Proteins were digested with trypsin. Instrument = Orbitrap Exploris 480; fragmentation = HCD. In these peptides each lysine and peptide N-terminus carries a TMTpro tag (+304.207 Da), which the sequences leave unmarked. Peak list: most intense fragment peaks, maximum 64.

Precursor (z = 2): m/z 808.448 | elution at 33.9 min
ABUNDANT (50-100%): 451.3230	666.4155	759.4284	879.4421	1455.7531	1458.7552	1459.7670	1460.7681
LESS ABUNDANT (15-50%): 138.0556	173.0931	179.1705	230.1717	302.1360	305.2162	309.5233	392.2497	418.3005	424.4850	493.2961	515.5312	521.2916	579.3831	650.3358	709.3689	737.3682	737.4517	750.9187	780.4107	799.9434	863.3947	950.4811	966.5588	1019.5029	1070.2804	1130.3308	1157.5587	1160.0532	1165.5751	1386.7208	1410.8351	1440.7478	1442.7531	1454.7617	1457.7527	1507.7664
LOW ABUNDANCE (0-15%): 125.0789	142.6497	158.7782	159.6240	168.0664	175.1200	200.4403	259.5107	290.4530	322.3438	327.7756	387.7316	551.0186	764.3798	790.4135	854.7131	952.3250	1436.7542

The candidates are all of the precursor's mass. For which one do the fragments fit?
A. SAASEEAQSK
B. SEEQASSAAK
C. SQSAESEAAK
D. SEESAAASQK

D fits best. Looking at matched b and y ions, we get 7 for A, 6 for B, 3 for C and 12 for D.

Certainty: secure
Fragment annotation:
* 451.3230 = y1 +K
* 579.3831 = y2 +Q
* 666.4155 = y3 +S
* 737.4517 = y4 +A
* 966.5588 = y7 +SAA
* 392.2497 = b1 +S
* 521.2916 = b2 +E
* 650.3358 = b3 +E
* 737.3682 = b4 +S
* 879.4421 = b6 +AA
* 950.4811 = b7 +A
* 1165.5751 = b9 +SQ
* 1019.5029 = b8-H2O
* 493.2961 = a2
* 709.3689 = a4
* 305.2162 = cleaved tag